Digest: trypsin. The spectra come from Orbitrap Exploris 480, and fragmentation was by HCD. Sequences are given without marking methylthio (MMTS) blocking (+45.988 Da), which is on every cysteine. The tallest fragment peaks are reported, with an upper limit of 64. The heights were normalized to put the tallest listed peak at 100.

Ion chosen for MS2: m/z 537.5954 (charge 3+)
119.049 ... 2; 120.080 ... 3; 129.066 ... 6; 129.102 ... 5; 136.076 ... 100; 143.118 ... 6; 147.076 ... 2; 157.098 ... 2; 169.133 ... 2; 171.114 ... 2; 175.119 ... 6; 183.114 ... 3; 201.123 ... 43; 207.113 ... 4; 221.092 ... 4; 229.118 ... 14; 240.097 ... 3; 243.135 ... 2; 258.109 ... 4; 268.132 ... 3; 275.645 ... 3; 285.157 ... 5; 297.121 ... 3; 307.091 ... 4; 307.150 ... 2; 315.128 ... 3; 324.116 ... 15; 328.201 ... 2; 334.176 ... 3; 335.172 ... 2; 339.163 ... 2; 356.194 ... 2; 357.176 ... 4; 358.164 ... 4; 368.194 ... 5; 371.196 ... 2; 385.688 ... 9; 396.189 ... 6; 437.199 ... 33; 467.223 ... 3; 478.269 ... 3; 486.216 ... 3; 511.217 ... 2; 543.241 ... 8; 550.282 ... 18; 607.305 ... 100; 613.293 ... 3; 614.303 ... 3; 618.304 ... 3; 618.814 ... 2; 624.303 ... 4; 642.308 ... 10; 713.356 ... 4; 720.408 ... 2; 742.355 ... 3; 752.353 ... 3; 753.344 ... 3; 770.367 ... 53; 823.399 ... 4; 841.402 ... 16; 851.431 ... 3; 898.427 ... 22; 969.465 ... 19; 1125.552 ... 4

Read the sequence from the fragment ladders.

Precursor m/z 537.5954 at 3+ works out to 1609.764 Da neutral mass.

The y series goes from the C-terminus, and its starting value is water plus a proton (19.018):
y1 175.119: +156.101 = R
y2 324.116: +148.997 = C(+45.99)
y3 437.199: +113.083 = L/I
y4 550.282: +113.083 = L/I
y5 607.305: +57.023 = G
y ion 898.427: +291.122 = a gap that could be Q + Y
y ion 969.465: +71.038 = A
y ion 1125.552: +156.087 = a gap that could be R, or G + V
What remains between the final y ion and the whole peptide (MH+)? 485.22 = a gap of unknown composition

Reading from the N-terminal end, the b series starts at a proton (1.007):
b2 229.118: +228.111 = a gap that could be D + L/I, or E + V, or M + P
b3 358.164: +129.046 = E
b4 486.216: +128.052 = Q
b5 543.241: +57.025 = G
b6 642.308: +99.067 = V
b ion 770.367: +128.059 = a gap that could be Q, or A + G
b ion 841.402: +71.035 = A

Across the two ladders, b 770.367 to the complement of y 898.427: 57.02 = G
Across the two ladders, b 841.402 to the complement of y 607.305: 163.07 = Y

Together the steps give [228.111 Da]EQGVAGAYGLLCR, with each open stretch written as its mass. I and L are not distinguished.

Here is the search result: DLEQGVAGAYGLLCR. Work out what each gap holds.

DL accounts for the 228.111 gap (calc. 228.111).
The whole peptide comes to 1609.759 Da, against 1609.764 measured.

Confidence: very strong
Peak annotations:
| m/z | ion |
|---|---|
| 175.12 | y1 |
| 324.12 | y2 |
| 437.20 | y3 |
| 550.28 | y4 |
| 275.65 | y4^2 |
| 607.31 | y5 |
| 385.69 | y6^2 |
| 898.43 | y8 |
| 969.47 | y9 |
| 1125.55 | y11 |
| 229.12 | b2 |
| 358.16 | b3 |
| 486.22 | b4 |
| 543.24 | b5 |
| 642.31 | b6 |
| 770.37 | b8 |
| 841.40 | b9 |
| 307.09 | y2-17 |
| 624.30 | b6-18 |
| 752.35 | b8-18 |
| 753.34 | b8-17 |
| 823.40 | b9-18 |
| 201.12 | a2 |
| 129.07 | internal AG |
| 129.10 | internal GV-28 |
| 143.12 | internal VA-28 |
| 157.10 | internal GV |
| 171.11 | internal VA |
| 221.09 | internal YG |
| 240.10 | internal EQ-18 |
| 243.14 | internal LE |
| 258.11 | internal EQ |
| 285.16 | internal QGV |
| 297.12 | internal EQG-18 |
| 315.13 | internal EQG |
| 334.18 | internal YGL |
| 356.19 | internal QGVA |
| 136.08 | Y immonium |